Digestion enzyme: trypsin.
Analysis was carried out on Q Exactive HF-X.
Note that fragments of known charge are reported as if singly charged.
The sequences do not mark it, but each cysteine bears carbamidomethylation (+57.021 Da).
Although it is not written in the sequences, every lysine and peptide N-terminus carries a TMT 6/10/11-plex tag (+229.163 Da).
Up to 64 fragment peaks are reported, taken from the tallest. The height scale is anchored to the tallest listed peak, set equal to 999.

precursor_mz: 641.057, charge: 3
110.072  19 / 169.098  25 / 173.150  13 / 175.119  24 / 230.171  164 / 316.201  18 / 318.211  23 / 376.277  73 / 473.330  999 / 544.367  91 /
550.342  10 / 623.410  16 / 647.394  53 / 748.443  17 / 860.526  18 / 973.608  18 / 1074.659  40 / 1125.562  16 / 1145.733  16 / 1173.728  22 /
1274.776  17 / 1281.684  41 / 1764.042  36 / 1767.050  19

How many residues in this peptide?
Peptide length = 12 residues.

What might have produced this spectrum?
  SGEKITVTPSSK [very high]

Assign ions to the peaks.
y1 = 376.277 | y3 = 550.342 | y4 = 647.394 | y5 = 748.443 | b4 = 860.526 | b5 = 973.608 | b6 = 1074.659 | b7 = 1173.728 | b8 = 1274.776 | a7 = 1145.733 | whole tag = 230.171

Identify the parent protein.
BOS complex subunit NOMO1 (NOMO1, Q15155), residues 759 to 770; the same sequence is also encoded elsewhere (other genes: 2).